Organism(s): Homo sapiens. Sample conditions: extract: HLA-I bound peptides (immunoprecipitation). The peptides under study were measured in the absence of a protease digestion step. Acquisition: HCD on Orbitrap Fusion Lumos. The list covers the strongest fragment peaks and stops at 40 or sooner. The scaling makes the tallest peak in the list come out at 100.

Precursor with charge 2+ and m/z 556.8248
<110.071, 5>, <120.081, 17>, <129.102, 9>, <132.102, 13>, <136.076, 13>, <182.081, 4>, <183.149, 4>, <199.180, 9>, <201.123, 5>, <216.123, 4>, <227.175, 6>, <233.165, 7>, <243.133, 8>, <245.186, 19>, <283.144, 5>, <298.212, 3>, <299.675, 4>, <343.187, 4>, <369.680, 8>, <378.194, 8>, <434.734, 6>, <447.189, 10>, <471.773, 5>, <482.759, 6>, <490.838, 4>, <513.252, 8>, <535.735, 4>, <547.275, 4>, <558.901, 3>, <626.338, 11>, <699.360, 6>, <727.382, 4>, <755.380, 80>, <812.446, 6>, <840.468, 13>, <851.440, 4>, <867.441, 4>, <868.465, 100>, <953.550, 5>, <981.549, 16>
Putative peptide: NRQNLELLL
How sure: very high, 99%
Modifications: none | Chemical formula: C48H85N15O15 | Precursor error: +0.1 ppm | Bond coverage: 5 of 8 | Source protein: Serine/threonine-protein phosphatase 6 regulatory ankyrin repeat subunit C (ANKRD52, Q8NB46) | Neutral mass: 1111.635 Da | Residues whose order the peaks leave open: N1-N4
Marked peaks: y1 (132.102); y2 (245.186); b4 (513.252); b5 (626.338); b6 (755.380); b6 2+ (378.194); b7 (868.465); b7 2+ (434.734); b8 (981.549); y2-H2O (227.175); b6-NH3 2+ (369.680); b7-NH3 (851.440); a6 (727.382); a7 (840.468); a8 (953.550); LE internal (243.133)